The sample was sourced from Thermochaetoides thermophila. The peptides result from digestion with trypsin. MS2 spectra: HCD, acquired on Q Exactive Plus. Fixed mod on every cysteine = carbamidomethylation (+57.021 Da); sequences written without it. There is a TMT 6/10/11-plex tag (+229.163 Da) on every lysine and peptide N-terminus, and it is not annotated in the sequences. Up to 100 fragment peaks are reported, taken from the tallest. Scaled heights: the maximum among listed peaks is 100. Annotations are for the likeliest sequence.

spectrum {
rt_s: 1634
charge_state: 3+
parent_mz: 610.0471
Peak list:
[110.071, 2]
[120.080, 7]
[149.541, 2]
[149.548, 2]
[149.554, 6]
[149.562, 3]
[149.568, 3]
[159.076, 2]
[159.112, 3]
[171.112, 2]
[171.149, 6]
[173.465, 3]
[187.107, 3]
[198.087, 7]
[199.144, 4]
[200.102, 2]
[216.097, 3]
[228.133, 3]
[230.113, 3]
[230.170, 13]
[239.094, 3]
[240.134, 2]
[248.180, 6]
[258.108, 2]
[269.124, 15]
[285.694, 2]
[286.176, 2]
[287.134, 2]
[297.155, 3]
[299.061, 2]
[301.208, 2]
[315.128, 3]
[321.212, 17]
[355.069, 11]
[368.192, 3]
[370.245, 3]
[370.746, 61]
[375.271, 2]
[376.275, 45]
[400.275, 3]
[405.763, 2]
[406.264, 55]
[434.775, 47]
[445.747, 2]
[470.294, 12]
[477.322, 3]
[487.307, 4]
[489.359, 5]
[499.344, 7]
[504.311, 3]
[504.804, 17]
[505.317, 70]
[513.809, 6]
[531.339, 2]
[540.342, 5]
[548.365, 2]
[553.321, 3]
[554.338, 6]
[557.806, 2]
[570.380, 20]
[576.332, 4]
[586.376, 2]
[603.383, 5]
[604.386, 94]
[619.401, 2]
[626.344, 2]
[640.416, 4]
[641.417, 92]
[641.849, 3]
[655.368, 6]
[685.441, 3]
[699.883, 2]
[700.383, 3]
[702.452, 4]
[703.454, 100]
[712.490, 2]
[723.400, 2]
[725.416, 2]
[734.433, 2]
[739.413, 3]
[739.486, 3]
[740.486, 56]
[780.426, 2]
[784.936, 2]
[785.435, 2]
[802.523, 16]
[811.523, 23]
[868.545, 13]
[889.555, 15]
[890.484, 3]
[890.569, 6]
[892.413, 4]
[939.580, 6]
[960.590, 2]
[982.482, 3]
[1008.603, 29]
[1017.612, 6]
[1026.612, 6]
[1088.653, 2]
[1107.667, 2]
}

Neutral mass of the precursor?
First m/z − 1.00728, then × 3: 1827.119 Da.

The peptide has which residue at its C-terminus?
Lysine, symbol K.

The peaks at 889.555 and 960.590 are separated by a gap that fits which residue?
The interval measures 71.035 and matches alanine (A), residue mass 71.037.

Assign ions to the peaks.
376.28 y1 +K | 505.32 y2 +E | 604.39 y3 +V | 703.45 y4 +V | 802.52 y5 +V | 889.56 y6 +S | 960.59 y7 +A | 1017.61 y8 +G | 1088.65 y9 +A | 301.21 b1 +A | 400.28 b2 +V | 499.34 b3 +V | 570.38 b4 +A | 641.42 b5 +A | 740.49 b6 +V | 811.52 b7 +A | 868.55 b8 +G | 939.58 b9 +A | 1026.61 b10 +S | 487.31 y2-H2O | 586.38 y3-H2O | 685.44 y4-H2O | 1008.60 b10-H2O | 1107.67 b11-H2O | 712.49 a6 | 159.08 AS internal | 159.11 SV-CO internal | 171.11 VA internal | 171.15 VV-CO internal | 187.11 SV internal | 198.09 GAS-H2O internal | 199.14 VV internal | 200.10 AGA internal | 216.10 GAS internal | 228.13 VAG internal | 286.18 SVV internal | 287.13 AGAS internal | 230.17 whole tag

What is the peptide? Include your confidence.
AVVAAVAGASVVVEK
Posterior probability: 0.99

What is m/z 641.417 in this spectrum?
You are looking at b5 at m/z 641.417, which corresponds to the first 5 residues (AVVAA), charge 1+.

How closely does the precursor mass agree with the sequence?
Theory gives m/z 610.0485; the error is then -2.2 ppm.